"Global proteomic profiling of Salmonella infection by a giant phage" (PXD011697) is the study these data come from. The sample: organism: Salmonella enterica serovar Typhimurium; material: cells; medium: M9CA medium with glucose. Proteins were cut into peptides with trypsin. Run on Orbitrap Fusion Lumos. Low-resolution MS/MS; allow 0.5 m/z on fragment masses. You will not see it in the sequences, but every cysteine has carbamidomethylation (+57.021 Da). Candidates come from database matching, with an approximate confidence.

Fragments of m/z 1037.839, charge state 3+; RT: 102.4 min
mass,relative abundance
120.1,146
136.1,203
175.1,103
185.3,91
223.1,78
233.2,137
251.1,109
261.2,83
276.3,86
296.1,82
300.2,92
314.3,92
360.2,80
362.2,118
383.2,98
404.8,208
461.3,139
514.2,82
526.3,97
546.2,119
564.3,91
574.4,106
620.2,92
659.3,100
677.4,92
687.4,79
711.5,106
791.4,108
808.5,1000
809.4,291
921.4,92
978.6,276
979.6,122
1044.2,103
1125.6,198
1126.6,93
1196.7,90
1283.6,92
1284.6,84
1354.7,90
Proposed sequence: YSETTLTDNPDFLM(+15.99)LASAFGIPGQHITR
Estimated probability: 90%
Also possible: none
Calculated monoisotopic mass: 3110.5019 Da
Bonds covered: 13 of 27
Assignments: 808.5: y7, 809.4: y7 isotope, 978.6: y9, 404.8: y7^2+, 136.1: Y immonium, 1125.6: y10, 120.1: F immonium, 461.3: y8^2+, 233.2: b2-H2O, 979.6: y9 isotope, 362.2: b3-H2O, 251.1: b2, 791.4: y7-NH3, 711.5: y6, 175.1: y1, 1044.2: y19^2+, 526.3: y4, 1126.6: y10 isotope, 677.4: b6-H2O, 921.4: y8, 1283.6: y12, 564.3: b5-H2O, 1196.7: y11, 1354.7: y13, 276.3: y2, 1284.6: y12 isotope, 223.1: a2